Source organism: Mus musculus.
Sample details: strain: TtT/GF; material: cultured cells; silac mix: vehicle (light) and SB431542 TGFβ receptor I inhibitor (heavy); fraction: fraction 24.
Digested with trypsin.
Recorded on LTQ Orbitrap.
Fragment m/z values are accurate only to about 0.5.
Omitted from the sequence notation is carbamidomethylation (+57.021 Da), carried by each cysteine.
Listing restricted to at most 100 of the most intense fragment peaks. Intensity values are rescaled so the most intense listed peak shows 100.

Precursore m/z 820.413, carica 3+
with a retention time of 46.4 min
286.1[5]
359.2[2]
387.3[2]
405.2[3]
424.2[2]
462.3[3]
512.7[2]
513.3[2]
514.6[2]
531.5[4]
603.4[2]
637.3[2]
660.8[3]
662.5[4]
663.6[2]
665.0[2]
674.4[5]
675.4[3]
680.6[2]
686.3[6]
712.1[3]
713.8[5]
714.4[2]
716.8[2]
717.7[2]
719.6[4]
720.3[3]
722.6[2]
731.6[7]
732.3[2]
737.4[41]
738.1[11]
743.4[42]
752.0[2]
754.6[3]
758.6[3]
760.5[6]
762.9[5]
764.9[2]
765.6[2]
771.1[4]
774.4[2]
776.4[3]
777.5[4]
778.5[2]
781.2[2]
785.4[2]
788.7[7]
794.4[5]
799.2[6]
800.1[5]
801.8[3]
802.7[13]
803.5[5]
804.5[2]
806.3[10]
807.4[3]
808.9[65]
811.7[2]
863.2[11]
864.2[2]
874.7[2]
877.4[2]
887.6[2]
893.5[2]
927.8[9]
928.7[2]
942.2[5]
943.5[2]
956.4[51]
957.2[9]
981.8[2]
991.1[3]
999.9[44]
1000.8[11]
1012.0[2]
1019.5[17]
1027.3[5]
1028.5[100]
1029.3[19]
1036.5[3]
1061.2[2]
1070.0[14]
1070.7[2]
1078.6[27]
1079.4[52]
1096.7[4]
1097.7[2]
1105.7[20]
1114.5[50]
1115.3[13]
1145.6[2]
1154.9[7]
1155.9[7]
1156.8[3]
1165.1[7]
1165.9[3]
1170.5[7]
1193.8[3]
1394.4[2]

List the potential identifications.
MTATGSGENSTVAEHLIAQHSAIK(+6.02) (99%)

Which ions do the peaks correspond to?
b3-H2O 286.1
b4 405.2
y4 424.2
b5 462.3
y12(2+) 662.5
y13(2+) 712.1
b15(2+) 737.4
y22(3+) or y7-NH3 743.4
y7 760.5
y15(2+) 806.3
y16(2+) 863.2
y17(2+) 927.8
y18(2+) 956.4
y19(2+) 999.9
y20(2+) 1028.5
y21-H2O(2+) or y21-NH3(2+) 1070.0
y21(2+) 1078.6
y10-H2O or y22-NH3(2+) 1105.7
y22(2+) 1114.5

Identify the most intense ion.
m/z 1028.5 is due to y20(2+), that is, the last 20 residues (GSGENSTVAEHLIAQHSAIK), charge 2+.